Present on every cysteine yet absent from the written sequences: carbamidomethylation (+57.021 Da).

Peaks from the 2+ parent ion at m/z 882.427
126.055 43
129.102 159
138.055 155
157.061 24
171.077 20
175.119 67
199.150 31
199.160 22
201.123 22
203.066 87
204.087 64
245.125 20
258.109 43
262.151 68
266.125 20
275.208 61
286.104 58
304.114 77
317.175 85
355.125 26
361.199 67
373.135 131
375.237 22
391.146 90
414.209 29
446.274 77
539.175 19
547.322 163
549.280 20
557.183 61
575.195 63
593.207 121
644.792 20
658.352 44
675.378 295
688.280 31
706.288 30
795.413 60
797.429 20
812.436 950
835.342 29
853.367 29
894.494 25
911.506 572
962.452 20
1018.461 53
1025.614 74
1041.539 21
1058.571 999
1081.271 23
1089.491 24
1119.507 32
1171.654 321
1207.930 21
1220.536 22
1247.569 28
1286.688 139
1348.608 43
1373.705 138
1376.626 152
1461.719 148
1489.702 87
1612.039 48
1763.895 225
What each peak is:
175.119  y1 +R
262.151  y2 +S
375.237  y3 +I
446.274  y4 +A
547.322  y5 +T
675.378  y6 +Q
812.436  y7 +H
911.506  y8 +V
1058.571  y9 +F
1171.654  y10 +I
1286.688  y11 +D
1373.705  y12 +S
203.066  b2 +SD
304.114  b3 +T
391.146  b4 +S
593.207  b6 +SD
706.288  b7 +I
853.367  b8 +F
1089.491  b10 +VH
245.125  y2-NH3
658.352  y6-NH3
795.413  y7-NH3
894.494  y8-NH3
1041.539  y9-NH3
286.104  b3-H2O
373.135  b4-H2O
575.195  b6-H2O
688.280  b7-H2O
835.342  b8-H2O
201.123  int IS
266.125  int HQ
Putative peptide: SDTSSDIFVHQTAISR 90%
Mods: none; Molecular formula: C74H118N22O28; Calculated monoisotopic mass: 1762.8486 Da; Intensity explained: 71%; Organism: Schistosoma mansoni; Measured neutral mass: 1762.839 Da

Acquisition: Derived from Schistosoma mansoni. The sample: material: esophageal fragment; time: adult, 45 days after mouse infection. Digestion protease: trypsin.